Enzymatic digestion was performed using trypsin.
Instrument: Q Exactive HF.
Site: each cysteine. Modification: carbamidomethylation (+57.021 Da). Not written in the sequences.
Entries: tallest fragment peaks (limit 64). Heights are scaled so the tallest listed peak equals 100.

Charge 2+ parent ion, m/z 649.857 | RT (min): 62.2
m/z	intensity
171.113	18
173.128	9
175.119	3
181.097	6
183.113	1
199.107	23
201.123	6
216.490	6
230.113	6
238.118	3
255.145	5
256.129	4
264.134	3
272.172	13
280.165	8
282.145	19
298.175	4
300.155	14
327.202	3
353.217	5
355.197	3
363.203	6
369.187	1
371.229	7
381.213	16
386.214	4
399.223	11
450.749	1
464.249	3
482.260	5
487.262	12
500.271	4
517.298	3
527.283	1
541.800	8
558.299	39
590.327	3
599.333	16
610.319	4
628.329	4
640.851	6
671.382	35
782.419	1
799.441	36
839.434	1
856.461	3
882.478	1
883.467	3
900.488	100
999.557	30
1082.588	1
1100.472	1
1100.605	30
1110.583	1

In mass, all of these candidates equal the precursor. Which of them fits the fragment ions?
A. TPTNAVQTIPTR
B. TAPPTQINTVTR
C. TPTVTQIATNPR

Candidate C: TPTVTQIATNPR.

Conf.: 0.99
Ion assignments: 171.11 (a2+); 173.13 (int(TV-CO)); 175.12 (y1+); 181.10 (b2-H2O+); 183.11 (int(TV-H2O)); 199.11 (b2+); 201.12 (int(TV)); 230.11 (int(TQ)); 255.15 (y2-NH3+); 272.17 (y2+); 280.17 (int(PTV-H2O)); 282.15 (b3-H2O+); 298.18 (int(PTV)); 300.16 (b3+); 369.19 (y3-NH3+); 371.23 (a4+); 381.21 (b4-H2O+); 386.21 (y3+); 399.22 (b4+); 450.75 (y8++); 482.26 (b5-H2O+); 487.26 (y4+); 500.27 (b5+); 527.28 (int(PTVTQ)); 541.80 (y10-H2O++); 558.30 (y5+); 590.33 (y11-H2O++); 599.33 (y11++); 610.32 (b6-H2O+); 628.33 (b6+); 640.85 (prec-H2O++); 671.38 (y6+); 782.42 (y7-NH3+); 799.44 (y7+); 882.48 (y8-H2O+); 883.47 (y8-NH3+); 900.49 (y8+); 999.56 (y9+); 1082.59 (y10-H2O+); 1100.61 (y10+)